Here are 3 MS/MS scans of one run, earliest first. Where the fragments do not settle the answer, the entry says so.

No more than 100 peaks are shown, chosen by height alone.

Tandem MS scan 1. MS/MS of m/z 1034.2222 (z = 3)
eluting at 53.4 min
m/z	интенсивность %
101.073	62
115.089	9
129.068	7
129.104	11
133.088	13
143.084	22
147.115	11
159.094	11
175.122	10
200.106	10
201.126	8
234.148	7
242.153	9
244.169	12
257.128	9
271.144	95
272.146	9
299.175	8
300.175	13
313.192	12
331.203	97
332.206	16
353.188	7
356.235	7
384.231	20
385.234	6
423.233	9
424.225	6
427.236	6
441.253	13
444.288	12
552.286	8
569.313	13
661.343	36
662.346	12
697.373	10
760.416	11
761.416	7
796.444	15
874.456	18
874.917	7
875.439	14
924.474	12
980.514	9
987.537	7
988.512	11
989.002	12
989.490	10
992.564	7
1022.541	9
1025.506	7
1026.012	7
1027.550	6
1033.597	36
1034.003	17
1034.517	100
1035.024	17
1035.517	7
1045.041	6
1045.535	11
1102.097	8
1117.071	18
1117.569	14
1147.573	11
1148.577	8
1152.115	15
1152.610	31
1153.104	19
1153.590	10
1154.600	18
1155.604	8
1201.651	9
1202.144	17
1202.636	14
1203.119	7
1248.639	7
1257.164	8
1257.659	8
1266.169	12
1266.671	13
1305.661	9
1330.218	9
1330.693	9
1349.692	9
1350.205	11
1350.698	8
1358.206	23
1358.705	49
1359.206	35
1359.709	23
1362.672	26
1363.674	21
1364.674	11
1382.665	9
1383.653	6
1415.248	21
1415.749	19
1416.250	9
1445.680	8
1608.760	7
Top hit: AAQLGQQVTLIEKEN[+0.9840]LGGTC[+57.0215]LNVGC[+57.0215]IPSK with an M+1 precursor 65%; or AAQLGQQVTLIEKENLGGTC[+57.0215]LNVGC[+57.0215]IPSK with an M+2 precursor 20%
Peak annotations for the first candidate: y1+ 147.12, y2+ 234.15, y3+ 331.20, y4+ 444.29, y6+ 661.34, y7+ 760.42, y8+ 874.46, y9+ 987.54, y10+ 1147.57, y13+ 1362.67, y17++ 924.47, y19++ 1045.54, y21++ 1152.61, y22++ 1202.14, y23++ 1266.17, y25++ 1358.71, y26++ 1415.25, b2+ 143.08, b3+ 271.14, b4+ 384.23, b5+ 441.25, b6+ 569.31, b7+ 697.37, b8+ 796.44, y1-H2O+ 129.10, y3-H2O+ 313.19, y23-H2O++ 1257.16, y25-H2O++ 1349.69, b5-NH3+ 424.23, b6-NH3+ 552.29, b10-H2O+ 992.56, a2+ 115.09, a4+ 356.24, internal AQ 200.11, internal VT 201.13, internal QL 242.15, internal QQ 257.13, internal QLG 299.18, internal QLGQ 427.24, immonium Q 101.07, b3+ iso1 272.15, y3+ iso1 332.21, b4+ iso1 385.23, y6+ iso1 662.35, y7+ iso1 761.42, y10+ iso1 1148.58, y21++ iso1 1153.10, y22++ iso1 1202.64, y23-H2O++ iso1 1257.66, y23++ iso1 1266.67, y25-H2O++ iso1 1350.21, y25-H2O++ iso2 1350.70, y25++ iso1 1359.21, y25++ iso2 1359.71, y13+ iso1 1363.67, y13+ iso2 1364.67, y26++ iso1 1415.75, y26++ iso2 1416.25

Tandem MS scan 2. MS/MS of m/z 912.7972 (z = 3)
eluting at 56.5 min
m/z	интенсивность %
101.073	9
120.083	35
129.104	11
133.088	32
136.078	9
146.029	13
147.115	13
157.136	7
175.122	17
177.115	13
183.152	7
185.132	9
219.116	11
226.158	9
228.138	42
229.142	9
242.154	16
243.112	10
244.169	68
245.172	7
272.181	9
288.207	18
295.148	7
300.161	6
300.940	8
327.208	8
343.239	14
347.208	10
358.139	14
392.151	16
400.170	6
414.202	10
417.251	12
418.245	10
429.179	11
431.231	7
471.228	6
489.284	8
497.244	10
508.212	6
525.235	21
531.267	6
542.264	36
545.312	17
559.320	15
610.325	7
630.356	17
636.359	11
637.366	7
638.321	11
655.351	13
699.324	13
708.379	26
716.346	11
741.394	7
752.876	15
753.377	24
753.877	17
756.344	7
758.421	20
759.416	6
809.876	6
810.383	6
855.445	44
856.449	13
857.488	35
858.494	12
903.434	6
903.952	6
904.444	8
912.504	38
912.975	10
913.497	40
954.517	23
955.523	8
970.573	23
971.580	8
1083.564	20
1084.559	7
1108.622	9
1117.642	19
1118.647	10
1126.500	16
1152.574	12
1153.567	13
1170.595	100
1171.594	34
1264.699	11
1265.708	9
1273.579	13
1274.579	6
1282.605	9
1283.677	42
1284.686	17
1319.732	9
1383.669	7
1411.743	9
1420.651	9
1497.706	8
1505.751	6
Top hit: GALSMANAGPNTN[+0.9840]GSQFFIVQASEVPK 55%; or GALSMANAGPNTNGSQFFIVQASEVPK with an M+1 precursor 20%; or GALSMANAGPN[+0.9840]TNGSQFFIVQASEVPK 10%
Peak annotations for the first candidate: y1+ 147.12, y2+ 244.17, y3+ 343.24, y6+ 630.36, y7+ 758.42, y8+ 857.49, y9+ 970.57, y10+ 1117.64, y10++ 559.32, y11+ 1264.70, b3+ 242.15, b6+ 531.27, b8+ 716.35, y1-H2O+ 129.10, y2-H2O+ 226.16, y7-NH3+ 741.39, b8-NH3+ 699.32, b9-NH3+ 756.34, a2+ 101.07, internal NAG 243.11, immonium F 120.08, y2+ iso1 245.17, y8+ iso1 858.49, y9+ iso1 971.58, y10+ iso1 1118.65, y11+ iso1 1265.71

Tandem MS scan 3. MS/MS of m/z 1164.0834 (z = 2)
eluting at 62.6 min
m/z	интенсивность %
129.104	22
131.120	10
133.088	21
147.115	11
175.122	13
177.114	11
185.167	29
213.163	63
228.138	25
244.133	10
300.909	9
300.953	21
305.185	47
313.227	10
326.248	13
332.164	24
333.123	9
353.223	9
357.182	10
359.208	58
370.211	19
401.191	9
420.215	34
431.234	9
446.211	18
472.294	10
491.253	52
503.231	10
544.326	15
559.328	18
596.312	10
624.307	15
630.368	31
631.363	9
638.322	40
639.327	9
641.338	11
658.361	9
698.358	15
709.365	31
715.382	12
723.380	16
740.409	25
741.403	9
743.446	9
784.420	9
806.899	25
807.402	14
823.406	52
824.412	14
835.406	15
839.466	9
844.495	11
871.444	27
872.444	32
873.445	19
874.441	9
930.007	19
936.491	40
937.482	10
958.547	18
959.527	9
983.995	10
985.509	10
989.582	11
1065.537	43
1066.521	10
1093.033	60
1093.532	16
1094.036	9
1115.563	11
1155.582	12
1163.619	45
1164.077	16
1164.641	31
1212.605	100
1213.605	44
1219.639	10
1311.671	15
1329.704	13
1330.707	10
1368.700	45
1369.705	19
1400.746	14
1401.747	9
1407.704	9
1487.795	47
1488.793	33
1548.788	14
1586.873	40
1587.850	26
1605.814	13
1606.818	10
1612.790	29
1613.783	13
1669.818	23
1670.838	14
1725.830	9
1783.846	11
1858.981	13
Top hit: LVIW[+31.9898]NGPM[+15.9949]GVFELNAFADGTK 85%
Modifications: dioxidation on W4 and oxidation on M8
Share of listed intensity explained: 54%
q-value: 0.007
Order not shown by the fragments: L1-V2, P7-M8, G19-T20
Peak annotations: y1+ 147.12, y3+ 305.19, y4+ 420.22, y5+ 491.25, y6+ 638.32, y7+ 709.37, y8+ 823.41, y9+ 936.49, y10+ 1065.54, y11+ 1212.61, y12+ 1311.67, y13+ 1368.70, y15+ 1612.79, y15++ 806.90, y16+ 1669.82, y16++ 835.41, y17+ 1783.85, b2+ 213.16, b3+ 326.25, b4+ 544.33, b5+ 658.36, b6+ 715.38, b10+ 1115.56, y1-H2O+ 129.10, y15-CH4SO+ 1548.79, y16-CH4SO+ 1605.81, b5-NH3+ 641.34, b6-NH3+ 698.36, a2+ 185.17, a5+ 630.37, precursor-NH3++ 1155.58, internal LN 228.14, internal IW[+31.9898] 332.16, internal W[+31.9898]N 333.12, internal ELN 357.18, internal PM[+15.9949]GV 401.19, internal VIW[+31.9898] 431.23, internal IW[+31.9898]N 446.21, internal IW[+31.9898]NG 503.23, y6+ iso1 639.33, y15++ iso1 807.40, y8+ iso1 824.41, y11+ iso1 1213.61, y13+ iso1 1369.71, y16-CH4SO+ iso1 1606.82, y15+ iso1 1613.78

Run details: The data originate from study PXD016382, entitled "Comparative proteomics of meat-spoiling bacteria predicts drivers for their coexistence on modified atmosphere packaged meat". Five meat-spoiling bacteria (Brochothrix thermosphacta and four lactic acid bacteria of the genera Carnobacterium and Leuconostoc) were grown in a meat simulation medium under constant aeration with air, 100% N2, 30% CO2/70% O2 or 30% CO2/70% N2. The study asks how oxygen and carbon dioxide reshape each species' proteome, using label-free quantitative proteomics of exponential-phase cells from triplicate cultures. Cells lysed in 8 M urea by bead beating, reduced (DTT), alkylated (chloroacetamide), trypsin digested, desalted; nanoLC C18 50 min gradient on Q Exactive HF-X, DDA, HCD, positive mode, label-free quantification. Recorded for this sample: material: bacterial cells; medium: meat simulation medium; time: exponential growth phase. Enzyme used for proteolysis: trypsin. The fragmentation method was HCD, and the measurements were made on Q Exactive HF-X.